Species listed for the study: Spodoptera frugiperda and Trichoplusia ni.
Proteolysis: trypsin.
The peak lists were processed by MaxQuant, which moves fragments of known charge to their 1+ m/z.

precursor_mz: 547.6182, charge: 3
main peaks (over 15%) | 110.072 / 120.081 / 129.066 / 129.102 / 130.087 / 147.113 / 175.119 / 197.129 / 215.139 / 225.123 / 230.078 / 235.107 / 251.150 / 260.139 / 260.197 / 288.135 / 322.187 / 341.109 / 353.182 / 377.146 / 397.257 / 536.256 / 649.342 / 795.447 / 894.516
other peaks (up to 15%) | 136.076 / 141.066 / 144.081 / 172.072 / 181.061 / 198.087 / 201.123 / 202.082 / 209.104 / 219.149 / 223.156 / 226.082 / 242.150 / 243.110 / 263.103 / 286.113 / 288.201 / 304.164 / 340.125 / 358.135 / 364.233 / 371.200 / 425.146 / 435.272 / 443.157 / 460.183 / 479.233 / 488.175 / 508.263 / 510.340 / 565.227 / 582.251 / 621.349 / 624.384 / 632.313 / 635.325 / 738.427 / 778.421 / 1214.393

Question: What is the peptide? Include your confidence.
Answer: {"ELQNDFVGNNIHIK": "99%"}

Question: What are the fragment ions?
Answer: y1 147.113; y2 260.197; y3 397.257; y4 510.340; y5 624.384; y6 738.427; y7 795.447; y8 894.516; y1-H2O 129.102; y1-NH3 130.087; y7-NH3 778.421; b2-H2O 225.123; b3-H2O 353.182; b5-H2O 582.251; a2 215.139; int. GN 172.072; int. ND-CO 202.082; int. IH-CO 223.156; int. ND 230.078; int. DF-CO 235.107; int. LQ 242.150; int. QN 243.110; int. IH 251.150; int. DF 263.103; int. GNN 286.113; int. FVG 304.164; int. QND 358.135; int. IHI 364.233; int. NDF 377.146; int. NNIH 479.233; imm. H 110.072; imm. F 120.081

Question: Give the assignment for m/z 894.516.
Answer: The signal at m/z 894.516 corresponds to y8, namely the last 8 residues (VGNNIHIK), charge 1+.

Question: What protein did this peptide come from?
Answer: Uncharacterized protein LOC118280607 isoform X1 (LOC118280607, A0A9R0DXV7, Spodoptera frugiperda), residues 1037 to 1050 (not unique: other genes encoding it, 2).